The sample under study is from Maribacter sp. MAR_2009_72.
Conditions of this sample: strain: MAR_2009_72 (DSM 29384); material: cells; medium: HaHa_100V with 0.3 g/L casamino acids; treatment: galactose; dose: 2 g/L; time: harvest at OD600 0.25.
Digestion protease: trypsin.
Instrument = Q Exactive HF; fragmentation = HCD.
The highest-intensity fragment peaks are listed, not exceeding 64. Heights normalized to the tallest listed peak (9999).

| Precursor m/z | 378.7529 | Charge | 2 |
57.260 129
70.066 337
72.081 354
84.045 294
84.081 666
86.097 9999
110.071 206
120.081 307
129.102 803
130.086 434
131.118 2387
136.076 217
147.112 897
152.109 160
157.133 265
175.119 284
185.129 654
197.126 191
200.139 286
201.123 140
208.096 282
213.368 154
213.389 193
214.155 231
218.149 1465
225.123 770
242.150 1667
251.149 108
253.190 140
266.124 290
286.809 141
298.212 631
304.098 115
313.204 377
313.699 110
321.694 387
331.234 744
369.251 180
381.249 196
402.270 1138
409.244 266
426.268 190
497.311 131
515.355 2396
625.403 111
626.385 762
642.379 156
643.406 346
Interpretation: LQIALAK (0.95); LQLALAK (0.05)
I/L variants: identical fragment masses.
PTMs: none; Elemental formula: C35H65N9O9; Calculated monoisotopic mass: 755.4905 Da; Bond coverage: 6 of 6; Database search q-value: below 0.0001; Precursor neutral mass: 755.491 Da; Order not fixed by the main ion series: none
Ion assignments, taking the likeliest candidate:
ion	m/z
imm. Q-NH3	84.045
imm. K-NH3	84.081
imm. L/I	86.097
y1-H2O	129.102
y1-NH3	130.086
y1	147.112
IA-CO internal	157.133
IA internal	185.129
y2-H2O	200.139
y2-NH3	201.123
a2	214.155
y2	218.149
b2-NH3	225.123
b2	242.150
IAL internal	298.212
y6-NH3++	313.699
y3	331.234
IALA internal	369.251
y4	402.270
b4-NH3	409.244
b4	426.268
y5	515.355
y6-NH3	626.385
y6	643.406